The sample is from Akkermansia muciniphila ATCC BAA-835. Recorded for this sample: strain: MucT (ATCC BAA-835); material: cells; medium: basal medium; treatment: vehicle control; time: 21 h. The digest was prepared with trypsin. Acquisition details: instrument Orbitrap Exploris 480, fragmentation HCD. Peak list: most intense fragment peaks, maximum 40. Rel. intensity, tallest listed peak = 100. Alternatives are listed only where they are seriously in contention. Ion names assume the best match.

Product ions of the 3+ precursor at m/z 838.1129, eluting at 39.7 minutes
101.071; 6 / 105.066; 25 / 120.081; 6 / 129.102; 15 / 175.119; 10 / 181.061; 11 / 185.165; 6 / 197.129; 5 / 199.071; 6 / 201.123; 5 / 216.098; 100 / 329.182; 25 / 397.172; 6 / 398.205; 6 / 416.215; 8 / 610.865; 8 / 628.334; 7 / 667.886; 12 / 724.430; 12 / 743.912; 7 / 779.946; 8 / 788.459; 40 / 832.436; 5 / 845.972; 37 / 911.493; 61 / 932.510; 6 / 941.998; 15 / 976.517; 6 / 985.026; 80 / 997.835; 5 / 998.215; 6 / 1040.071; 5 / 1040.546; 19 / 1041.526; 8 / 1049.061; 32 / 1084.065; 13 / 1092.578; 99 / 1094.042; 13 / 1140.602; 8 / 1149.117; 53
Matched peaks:
Imm-Q	101.07
Imm-F	120.08
y1	175.12
b2-17	199.07
internal LS	201.12
b2	216.10
b3	329.18
b4-18	398.21
b4	416.22
y10^2+	610.87
y11^2+	667.89
y12^2+	724.43
y13-17^2+	779.95
y13^2+	788.46
p-17^3+	832.44
y14^2+	845.97
y15^2+	911.49
y16-17^2+	976.52
y16^2+	985.03
y17-17^2+	1040.55
y17^2+	1049.06
y18-17^2+	1084.07
y18^2+	1092.58
y19-17^2+	1140.60
y19^2+	1149.12
Ranked matches: {"SQLSQFMDQINPLAELTHKRR": "almost certain, 99%"}
Elemental formula: C108H178N34O33S; Error: +6.1 ppm; Explained intensity: 83%; Bonds covered: 11 of 20; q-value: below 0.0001; Protein match: DNA-directed RNA polymerase subunit beta (rpoB, B2UQY2); Residues: 443-463; Protein's organism: Akkermansia muciniphila; Precursor neutral mass: 2511.317 Da; Residues the ladder does not order: S1-Q2, P12-R20